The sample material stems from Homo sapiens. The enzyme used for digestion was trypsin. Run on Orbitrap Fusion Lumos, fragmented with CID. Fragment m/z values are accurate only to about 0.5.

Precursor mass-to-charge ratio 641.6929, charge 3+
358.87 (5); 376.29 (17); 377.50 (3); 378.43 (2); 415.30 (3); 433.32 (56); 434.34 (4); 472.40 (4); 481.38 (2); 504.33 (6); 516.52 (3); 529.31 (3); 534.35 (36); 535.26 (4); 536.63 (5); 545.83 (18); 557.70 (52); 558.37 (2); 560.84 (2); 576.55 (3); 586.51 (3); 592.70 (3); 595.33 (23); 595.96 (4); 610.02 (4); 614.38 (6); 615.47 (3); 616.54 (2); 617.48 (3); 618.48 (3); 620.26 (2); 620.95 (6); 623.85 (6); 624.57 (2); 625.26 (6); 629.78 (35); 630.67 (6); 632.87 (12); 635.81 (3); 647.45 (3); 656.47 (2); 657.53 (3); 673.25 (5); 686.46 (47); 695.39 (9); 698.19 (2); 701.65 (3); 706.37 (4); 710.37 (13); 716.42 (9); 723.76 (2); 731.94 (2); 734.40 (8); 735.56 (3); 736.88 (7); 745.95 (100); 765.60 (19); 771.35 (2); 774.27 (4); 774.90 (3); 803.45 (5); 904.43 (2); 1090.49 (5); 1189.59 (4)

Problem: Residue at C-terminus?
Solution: It is lysine (K).

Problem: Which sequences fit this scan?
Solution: [TMT6plex]-QNLAM[Oxidation]TGEVSLTGK[TMT6plex]
Estimated confidence: confident

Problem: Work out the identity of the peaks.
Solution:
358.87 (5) [?]; 376.29 (17) [y1]; 377.50 (3) [?]; 378.43 (2) [?]; 415.30 (3) [y2-H2O]; 433.32 (56) [y2]; 434.34 (4) [y2 iso1]; 472.40 (4) [?]; 481.38 (2) [?]; 504.33 (6) [?]; 516.52 (3) [?]; 529.31 (3) [?]; 534.35 (36) [y3]; 535.26 (4) [y3 iso1]; 536.63 (5) [?]; 545.83 (18) [b8 2+]; 557.70 (52) [?]; 558.37 (2) [?]; 560.84 (2) [y9 2+]; 576.55 (3) [?]; 586.51 (3) [?]; 592.70 (3) [?]; 595.33 (23) [b9 2+]; 595.96 (4) [?]; 610.02 (4) [?]; 614.38 (6) [?]; 615.47 (3) [?]; 616.54 (2) [?]; 617.48 (3) [?]; 618.48 (3) [?]; 620.26 (2) [?]; 620.95 (6) [?]; 623.85 (6) [?]; 624.57 (2) [?]; 625.26 (6) [?]; 629.78 (35) [b10-H2O 2+]; 630.67 (6) [?]; 632.87 (12) [?]; 635.81 (3) [?]; 647.45 (3) [y4]; 656.47 (2) [b4]; 657.53 (3) [?]; 673.25 (5) [?]; 686.46 (47) [b11-H2O 2+]; 695.39 (9) [b11 2+]; 698.19 (2) [?]; 701.65 (3) [?]; 706.37 (4) [?]; 710.37 (13) [?]; 716.42 (9) [y5-H2O]; 723.76 (2) [?]; 731.94 (2) [?]; 734.40 (8) [y5]; 735.56 (3) [y5 iso1]; 736.88 (7) [?]; 745.95 (100) [b12 2+]; 765.60 (19) [b13-H2O 2+]; 771.35 (2) [?]; 774.27 (4) [?]; 774.90 (3) [?]; 803.45 (5) [b5]; 904.43 (2) [b6]; 1090.49 (5) [b8]; 1189.59 (4) [b9]

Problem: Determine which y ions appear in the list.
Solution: y1, y2, y3, y4, y5 and y9.

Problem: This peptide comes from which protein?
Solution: Lon protease homolog, mitochondrial (LONP1, P36776), residues 875 to 888.

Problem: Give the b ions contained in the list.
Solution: b4, b5, b6, b8, b9, b11 and b12.

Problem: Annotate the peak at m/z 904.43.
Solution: Peak at m/z 904.43, assigned b6: the first 6 residues (QNLAMT), charge 1+.